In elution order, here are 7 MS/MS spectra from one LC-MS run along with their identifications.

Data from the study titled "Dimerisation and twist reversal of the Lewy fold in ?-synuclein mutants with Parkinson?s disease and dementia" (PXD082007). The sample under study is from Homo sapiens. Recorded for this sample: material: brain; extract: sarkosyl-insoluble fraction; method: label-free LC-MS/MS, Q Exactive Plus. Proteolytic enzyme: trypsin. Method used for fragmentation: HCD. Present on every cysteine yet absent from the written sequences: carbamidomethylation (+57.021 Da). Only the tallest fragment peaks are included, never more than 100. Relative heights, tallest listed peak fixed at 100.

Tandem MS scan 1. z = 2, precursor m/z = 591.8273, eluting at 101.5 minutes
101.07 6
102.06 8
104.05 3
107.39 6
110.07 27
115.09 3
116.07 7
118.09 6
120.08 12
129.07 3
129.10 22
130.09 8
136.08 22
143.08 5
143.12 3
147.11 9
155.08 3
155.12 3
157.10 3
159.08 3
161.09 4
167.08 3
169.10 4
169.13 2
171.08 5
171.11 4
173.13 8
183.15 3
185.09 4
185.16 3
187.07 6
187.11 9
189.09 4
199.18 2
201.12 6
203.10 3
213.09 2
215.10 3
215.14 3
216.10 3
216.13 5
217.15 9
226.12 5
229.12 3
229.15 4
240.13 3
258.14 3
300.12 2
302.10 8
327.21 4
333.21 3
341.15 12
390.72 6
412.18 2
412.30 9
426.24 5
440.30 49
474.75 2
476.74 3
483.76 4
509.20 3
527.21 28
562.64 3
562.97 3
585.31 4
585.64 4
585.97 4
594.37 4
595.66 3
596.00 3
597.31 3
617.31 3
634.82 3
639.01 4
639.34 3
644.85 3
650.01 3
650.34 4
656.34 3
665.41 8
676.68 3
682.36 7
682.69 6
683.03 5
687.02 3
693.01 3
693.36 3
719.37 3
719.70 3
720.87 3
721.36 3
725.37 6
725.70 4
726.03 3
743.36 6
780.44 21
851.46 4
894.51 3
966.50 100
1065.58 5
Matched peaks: y1+ +V at 118.09, y2+ +V at 217.15, y8+ at 743.36, b3+ +GRI at 327.21, b4+ +I at 440.30, b6+ +PG at 594.37, b7+ +A at 665.41, b7++ at 333.21, b8+ +D at 780.44, b8++ at 390.72, b9++ +A at 426.24, b10+ +D at 966.50, b10++ at 483.76, b11+ +V at 1065.58, b10-H2O++ at 474.75, a4+ at 412.30, internal-PGA at 226.12, internal-DAD at 302.10, internal-PGAD at 341.15, internal-PGADA at 412.18, internal-PGADAD at 527.21
Candidate: GRIIPGADADVV, probability 0.99
Molecular formula: C51H87N15O17
Monoisotopic mass: 1181.6404 Da
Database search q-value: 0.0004
Measured neutral mass: 1181.640 Da

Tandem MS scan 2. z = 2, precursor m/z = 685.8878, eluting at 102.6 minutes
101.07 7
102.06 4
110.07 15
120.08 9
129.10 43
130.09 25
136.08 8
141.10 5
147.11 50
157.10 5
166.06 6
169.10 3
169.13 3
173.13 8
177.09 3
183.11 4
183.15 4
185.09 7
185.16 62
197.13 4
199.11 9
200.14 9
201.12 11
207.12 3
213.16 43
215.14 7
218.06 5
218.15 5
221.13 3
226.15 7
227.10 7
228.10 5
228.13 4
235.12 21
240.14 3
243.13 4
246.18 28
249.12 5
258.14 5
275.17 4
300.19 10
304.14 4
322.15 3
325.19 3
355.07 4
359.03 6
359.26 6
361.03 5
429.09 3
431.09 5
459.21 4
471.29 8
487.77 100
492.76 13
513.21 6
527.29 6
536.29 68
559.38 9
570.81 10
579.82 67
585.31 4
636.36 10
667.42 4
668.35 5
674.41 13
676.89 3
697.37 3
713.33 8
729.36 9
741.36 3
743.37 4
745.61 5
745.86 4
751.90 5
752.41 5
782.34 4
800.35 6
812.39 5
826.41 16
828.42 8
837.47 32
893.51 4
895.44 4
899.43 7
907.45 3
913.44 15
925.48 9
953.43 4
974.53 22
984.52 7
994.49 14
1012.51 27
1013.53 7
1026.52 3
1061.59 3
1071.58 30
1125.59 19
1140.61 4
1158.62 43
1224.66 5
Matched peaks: y1+ +K at 147.11, y2+ +V at 246.18, y3+ +L at 359.26, y5+ +SL at 559.38, y6+ +D at 674.41, y7+ +Y at 837.47, y8+ +H at 974.53, y8++ at 487.77, y9+ +P at 1071.58, y9++ at 536.29, y10+ +S at 1158.62, y11++ +I at 636.36, b2+ +VI at 213.16, b3+ +S at 300.19, b6+ +PHY at 697.37, b7+ +D at 812.39, b8+ +S at 899.43, b9+ +L at 1012.51, b10+ +L at 1125.59, b11+ +V at 1224.66, y1-H2O+ at 129.10, y1-NH3+ at 130.09, y9-H2O++ at 527.29, y10-H2O+ at 1140.61, y10-H2O++ at 570.81, b9-H2O+ at 994.49, a2+ at 185.16, a9+ at 984.52, internal-SP-CO at 157.10, internal-IS-CO at 173.13, internal-IS-H2O at 183.11, internal-SP at 185.09, internal-IS at 201.12, internal-PH-CO at 207.12, internal-PH at 235.12, internal-SPH-H2O at 304.14, internal-SPH at 322.15, internal-PHYD at 513.21, internal-PHYDSL at 713.33, imm. H at 110.07, imm. Y at 136.08
Candidate: VISPHYDSLLVK, probability 0.99
Molecular formula: C64H103N15O18
Monoisotopic mass: 1369.7606 Da
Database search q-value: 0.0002
Measured neutral mass: 1369.761 Da

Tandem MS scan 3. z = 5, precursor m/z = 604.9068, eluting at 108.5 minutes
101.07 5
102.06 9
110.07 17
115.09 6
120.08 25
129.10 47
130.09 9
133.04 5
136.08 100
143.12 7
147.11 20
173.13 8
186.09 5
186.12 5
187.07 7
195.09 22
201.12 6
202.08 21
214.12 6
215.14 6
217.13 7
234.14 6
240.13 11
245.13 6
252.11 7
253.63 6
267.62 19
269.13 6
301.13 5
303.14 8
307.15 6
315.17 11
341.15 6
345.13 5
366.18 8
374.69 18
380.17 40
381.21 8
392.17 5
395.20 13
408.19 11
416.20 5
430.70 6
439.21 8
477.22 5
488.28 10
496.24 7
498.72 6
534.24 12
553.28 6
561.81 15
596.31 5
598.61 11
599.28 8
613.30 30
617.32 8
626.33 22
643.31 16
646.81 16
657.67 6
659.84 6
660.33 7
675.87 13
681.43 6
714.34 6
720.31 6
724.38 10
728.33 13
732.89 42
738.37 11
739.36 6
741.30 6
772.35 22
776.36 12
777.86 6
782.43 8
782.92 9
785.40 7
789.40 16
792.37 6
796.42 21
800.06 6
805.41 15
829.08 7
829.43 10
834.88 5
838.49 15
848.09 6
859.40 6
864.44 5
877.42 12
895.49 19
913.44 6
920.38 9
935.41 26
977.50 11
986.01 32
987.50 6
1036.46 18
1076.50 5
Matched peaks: y1+ +K at 147.11, y7+ at 838.49, y8++ +H at 488.28, y9++ +F at 561.81, y10++ +E at 626.33, y11++ +V at 675.87, y12++ +N at 732.89, y16++ at 986.01, y16+++ at 657.67, y20+++ at 805.41, y21+++ +A at 829.08, y22+++ +G at 848.09, b2+ +GH at 195.09, b3+ +G at 252.11, b4+ +Q at 380.17, b5+ +P at 477.22, b6+ +G at 534.24, b6++ at 267.62, b7++ +A at 303.14, b8+ +D at 720.31, b10+ +AE at 920.38, b13++ +KPF at 646.81, b14++ +Y at 728.33, b15++ +V at 777.86, b16++ +N at 834.88, y1-H2O+ at 129.10, y1-NH3+ at 130.09, y10-H2O++ at 617.32, y12-NH3++ at 724.38, y16-NH3++ at 977.50, internal-GQ at 186.09, internal-VN-CO at 186.12, internal-AD at 187.07, internal-VN at 214.12, internal-PF-CO at 217.13, internal-PF at 245.13, internal-PGAD at 341.15, internal-PFY at 408.19, imm. Q at 101.07, imm. E at 102.06, imm. H at 110.07, imm. F at 120.08, imm. Y at 136.08
Candidate: GHGQPGADAEKPFYVNVEFHHERGLVK at M+2, probability 0.99
Molecular formula: C136H200N40O39
Monoisotopic mass: 3017.4896 Da
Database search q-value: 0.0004
Measured neutral mass: 3019.498 Da (M+2 peak)

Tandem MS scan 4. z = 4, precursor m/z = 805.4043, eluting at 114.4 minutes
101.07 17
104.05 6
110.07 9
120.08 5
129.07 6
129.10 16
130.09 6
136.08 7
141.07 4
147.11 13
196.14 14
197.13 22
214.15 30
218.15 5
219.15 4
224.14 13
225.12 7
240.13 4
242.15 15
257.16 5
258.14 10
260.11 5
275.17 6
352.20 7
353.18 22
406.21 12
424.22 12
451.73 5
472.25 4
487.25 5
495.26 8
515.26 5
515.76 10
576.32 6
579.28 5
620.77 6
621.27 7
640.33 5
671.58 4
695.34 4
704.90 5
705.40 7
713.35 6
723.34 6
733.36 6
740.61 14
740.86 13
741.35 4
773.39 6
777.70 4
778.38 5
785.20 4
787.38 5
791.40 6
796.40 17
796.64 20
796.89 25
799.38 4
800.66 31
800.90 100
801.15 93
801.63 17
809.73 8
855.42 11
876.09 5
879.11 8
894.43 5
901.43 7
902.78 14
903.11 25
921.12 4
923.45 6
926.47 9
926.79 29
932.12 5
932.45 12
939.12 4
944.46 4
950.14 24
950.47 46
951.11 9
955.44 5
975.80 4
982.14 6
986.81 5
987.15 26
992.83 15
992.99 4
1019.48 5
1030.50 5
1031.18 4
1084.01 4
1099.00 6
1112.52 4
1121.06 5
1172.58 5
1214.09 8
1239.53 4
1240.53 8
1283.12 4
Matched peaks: y1+ +K at 147.11, y2+ +Q at 275.17, y3+ +M at 406.21, y5+ +GI at 576.32, y13++ at 796.40, y16++ +HQQ at 992.99, y18++ +QQ at 1121.06, y19++ +W at 1214.09, y19+++ at 809.73, y20+++ +H at 855.42, y21+++ +A at 879.11, y22+++ +A at 902.78, y23+++ +A at 926.47, y24+++ +A at 950.14, y25+++ +Q at 992.83, y26+++ +L at 1030.50, b2+ +QL at 242.15, y1-H2O+ at 129.10, y1-NH3+ at 130.09, y2-H2O+ at 257.16, y2-NH3+ at 258.14, b2-H2O+ at 224.14, b2-NH3+ at 225.12, b3-H2O+ at 352.20, b3-NH3+ at 353.18, b4-NH3+ at 424.22, b5-NH3+ at 495.26, b8-H2O+ at 773.39, b13-H2O++ at 740.86, b13-NH3++ at 741.35, a1+ at 101.07, a2+ at 214.15, precursor-H2O++++ at 800.66, precursor-NH3++++ at 800.90, internal-MQ at 260.11, imm. M at 104.05, imm. H at 110.07, imm. F at 120.08, imm. Y at 136.08, precursor-NH3++++ M+1 at 801.15, y22+++ M+1 at 903.11, y23+++ M+1 at 926.79, y24+++ M+1 at 950.47
Candidate: QLQAAAAHWQQHQQHRVGFQYQGIMQK at M+1, probability 0.99
Molecular formula: C142H213N47O38S
Monoisotopic mass: 3216.5900 Da
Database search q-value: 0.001
Measured neutral mass: 3217.588 Da (M+1 peak)

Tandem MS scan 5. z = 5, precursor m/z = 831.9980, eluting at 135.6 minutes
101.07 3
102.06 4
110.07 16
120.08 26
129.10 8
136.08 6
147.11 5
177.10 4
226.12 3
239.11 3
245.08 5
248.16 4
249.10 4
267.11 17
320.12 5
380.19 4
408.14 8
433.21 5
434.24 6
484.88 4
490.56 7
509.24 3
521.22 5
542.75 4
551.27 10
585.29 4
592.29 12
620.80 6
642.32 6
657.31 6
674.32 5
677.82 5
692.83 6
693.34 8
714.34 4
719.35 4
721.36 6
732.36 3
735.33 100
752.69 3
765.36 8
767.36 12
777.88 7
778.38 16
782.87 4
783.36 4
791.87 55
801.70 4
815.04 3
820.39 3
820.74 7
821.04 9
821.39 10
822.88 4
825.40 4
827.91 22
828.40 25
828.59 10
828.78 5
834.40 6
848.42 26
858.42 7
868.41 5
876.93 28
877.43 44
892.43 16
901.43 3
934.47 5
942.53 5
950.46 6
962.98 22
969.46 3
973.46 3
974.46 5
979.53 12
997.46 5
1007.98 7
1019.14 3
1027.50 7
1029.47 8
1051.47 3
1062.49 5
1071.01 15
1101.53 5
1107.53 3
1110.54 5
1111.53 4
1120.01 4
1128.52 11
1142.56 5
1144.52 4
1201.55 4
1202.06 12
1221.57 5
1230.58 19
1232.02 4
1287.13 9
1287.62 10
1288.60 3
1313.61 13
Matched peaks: y1+ +K at 147.11, y2+ +T at 248.16, y3+ +W at 434.24, y8+ at 877.43, y10+ +SH at 1101.53, y10++ at 551.27, y12+ +PD at 1313.61, y12++ at 657.31, y13++ +K at 721.36, y14++ +N at 778.38, y15++ +V at 827.91, y16+++ +V at 585.29, y17++ +N at 934.47, y18++ +G at 962.98, y18+++ at 642.32, y19++ +E at 1027.50, y20++ +S at 1071.01, y20+++ at 714.34, y21++ +D at 1128.52, y21+++ at 752.69, y22++ +F at 1202.06, y22+++ at 801.70, y23++ +G at 1230.58, y24++ +L at 1287.13, y24+++ at 858.42, b2+ +HE at 267.11, b3+ +I at 380.19, b4+ +E at 509.24, b9+ at 997.46, b10++ +S at 542.75, b11++ +V at 592.29, b12++ +G at 620.80, b13++ +N at 677.82, b14++ +D at 735.33, b14+++ at 490.56, b15++ +I at 791.87, b16++ +L at 848.42, b17++ +G at 876.93, b18++ +F at 950.46, b19++ +D at 1007.98, b20++ +S at 1051.47, b22++ +EG at 1144.52, b23++ +N at 1201.55, b24+++ +V at 834.40, y1-H2O+ at 129.10, y20-NH3++ at 1062.49, y21-NH3++ at 1120.01, y23-H2O++ at 1221.57, b2-H2O+ at 249.10, b8-H2O+ at 892.43, b15-H2O++ at 782.87, b15-NH3++ at 783.36, b17-NH3++ at 868.41, a2+ at 239.11, precursor-NH3^5 at 828.40, internal-GFD at 320.12, internal-LGFD at 433.21, imm. E at 102.06, imm. H at 110.07, imm. F at 120.08
Candidate: HEIESGRTSSVGNDILGFDSEGNVVNKPDSHGGSLEWTK at M+1, probability 0.99
Molecular formula: C176H272N52O65
Monoisotopic mass: 4153.9577 Da
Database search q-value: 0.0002
Measured neutral mass: 4154.954 Da (M+1 peak)

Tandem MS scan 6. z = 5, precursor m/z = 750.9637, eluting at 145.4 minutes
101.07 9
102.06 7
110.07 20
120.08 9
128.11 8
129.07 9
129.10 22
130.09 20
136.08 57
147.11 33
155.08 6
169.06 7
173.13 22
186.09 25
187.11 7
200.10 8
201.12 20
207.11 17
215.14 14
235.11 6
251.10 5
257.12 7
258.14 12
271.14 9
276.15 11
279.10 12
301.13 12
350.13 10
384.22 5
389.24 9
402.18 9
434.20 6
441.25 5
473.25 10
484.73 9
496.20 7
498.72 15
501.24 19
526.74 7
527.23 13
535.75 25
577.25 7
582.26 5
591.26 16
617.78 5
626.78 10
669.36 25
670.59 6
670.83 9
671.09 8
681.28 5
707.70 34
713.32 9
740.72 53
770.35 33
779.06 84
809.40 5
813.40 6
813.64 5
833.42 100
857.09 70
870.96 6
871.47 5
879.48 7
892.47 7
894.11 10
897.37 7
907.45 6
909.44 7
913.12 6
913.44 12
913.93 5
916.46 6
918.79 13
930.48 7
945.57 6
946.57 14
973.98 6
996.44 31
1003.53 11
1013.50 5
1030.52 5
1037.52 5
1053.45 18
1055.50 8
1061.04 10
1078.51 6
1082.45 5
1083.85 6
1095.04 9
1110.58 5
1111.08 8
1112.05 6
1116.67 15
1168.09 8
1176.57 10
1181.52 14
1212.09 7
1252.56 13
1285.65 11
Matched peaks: y1+ +K at 147.11, y2+ +E at 276.15, y3+ +L at 389.24, y16++ at 1003.53, y16+++ at 669.36, y17++ +D at 1061.04, y17+++ at 707.70, y18++ +V at 1110.58, y18+++ at 740.72, y19++ +D at 1168.09, y19+++ at 779.06, y20+++ +Y at 833.42, y21+++ +A at 857.09, y23+++ +GQ at 918.79, y28+++ at 1083.85, b2+ +VT at 201.12, b4+ +YH at 501.24, b6+ +PD at 713.32, b7+ +G at 770.35, b8++ +P at 434.20, b9+ +E at 996.44, b9++ at 498.72, b10+ +G at 1053.45, b10++ at 527.23, b11+ +Q at 1181.52, b11++ at 591.26, b12+ +A at 1252.56, b12++ at 626.78, y1-H2O+ at 129.10, y1-NH3+ at 130.09, y2-H2O+ at 258.14, y14-NH3++ at 870.96, b11-H2O++ at 582.26, b12-H2O++ at 617.78, a2+ at 173.13, a4+ at 473.25, internal-GP at 155.08, internal-GQ at 186.09, internal-QA at 200.10, internal-AY-CO at 207.11, internal-AY at 235.11, internal-YD-CO at 251.10, internal-GQA at 257.12, internal-YD at 279.10, internal-YH at 301.13, internal-AYD at 350.13, internal-TYH at 402.18, internal-PDGPE at 496.20, imm. Q at 101.07, imm. E at 102.06, imm. H at 110.07, imm. F at 120.08, imm. Y at 136.08, y18++ M+1 at 1111.08
Candidate: VTYHPDGPEGQAYDVDFTPPFRRINMVEELEK at M+1, probability 0.99
Molecular formula: C168H249N43O53S
Monoisotopic mass: 3748.7832 Da
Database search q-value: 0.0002
Measured neutral mass: 3749.782 Da (M+1 peak)

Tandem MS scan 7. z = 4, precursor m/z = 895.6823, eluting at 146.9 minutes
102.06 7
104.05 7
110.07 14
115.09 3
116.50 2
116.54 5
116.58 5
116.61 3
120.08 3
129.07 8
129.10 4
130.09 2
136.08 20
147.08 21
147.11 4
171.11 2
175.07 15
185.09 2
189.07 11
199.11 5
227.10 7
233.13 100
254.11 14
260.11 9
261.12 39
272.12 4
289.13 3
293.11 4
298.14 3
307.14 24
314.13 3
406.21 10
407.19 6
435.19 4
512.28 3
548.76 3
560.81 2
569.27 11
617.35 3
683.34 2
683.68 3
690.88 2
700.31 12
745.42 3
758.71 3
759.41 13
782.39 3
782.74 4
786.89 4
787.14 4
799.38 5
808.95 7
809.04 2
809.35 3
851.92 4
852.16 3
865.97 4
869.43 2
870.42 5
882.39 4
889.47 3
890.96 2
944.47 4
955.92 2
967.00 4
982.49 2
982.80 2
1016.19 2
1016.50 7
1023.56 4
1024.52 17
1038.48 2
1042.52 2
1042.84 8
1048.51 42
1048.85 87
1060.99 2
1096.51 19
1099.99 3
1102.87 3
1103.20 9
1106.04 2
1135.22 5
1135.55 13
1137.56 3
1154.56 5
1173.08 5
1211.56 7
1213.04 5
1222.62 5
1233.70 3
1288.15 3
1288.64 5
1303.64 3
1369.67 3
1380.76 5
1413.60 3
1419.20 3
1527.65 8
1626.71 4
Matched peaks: y1+ +K at 147.11, y2+ +C at 307.14, y3+ +V at 406.21, y4+ +Y at 569.27, y5+ +M at 700.31, y6+ +V at 799.38, y7+ +A at 870.42, y9+ +PE at 1096.51, y9++ at 548.76, y12+ +SDD at 1413.60, y13+ +N at 1527.65, y14+ +V at 1626.71, y15++ +H at 882.39, y16++ +F at 955.92, y18++ +PI at 1060.99, y26+++ at 982.49, y28+++ +PT at 1048.51, y29+++ +Y at 1102.87, y30+++ +P at 1135.22, b2+ +SS at 175.07, b3+ +P at 272.12, b4+ +Y at 435.19, y1-H2O+ at 129.10, y1-NH3+ at 130.09, y2-H2O+ at 289.13, b3-H2O+ at 254.11, b13-NH3+ at 1369.67, a2+ at 147.08, a4+ at 407.19, internal-PEA at 298.14, internal-PTD at 314.13, imm. E at 102.06, imm. M at 104.05, imm. H at 110.07, imm. F at 120.08, imm. Y at 136.08, y28+++ M+1 at 1048.85, y29+++ M+1 at 1103.20, y30+++ M+1 at 1135.55
Candidate: SSPYPTDVARVVNAPIFHVNSDDPEAVMYVCK at M+2, probability 0.95 / SSPYPTDVARVVN[Deamidated]APIFHVNSDDPEAVMYVCK at M+1, probability 0.05
Molecular formula: C158H241N41O50S2
Monoisotopic mass: 3576.7017 Da
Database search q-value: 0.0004
Measured neutral mass: 3578.700 Da (M+2 peak)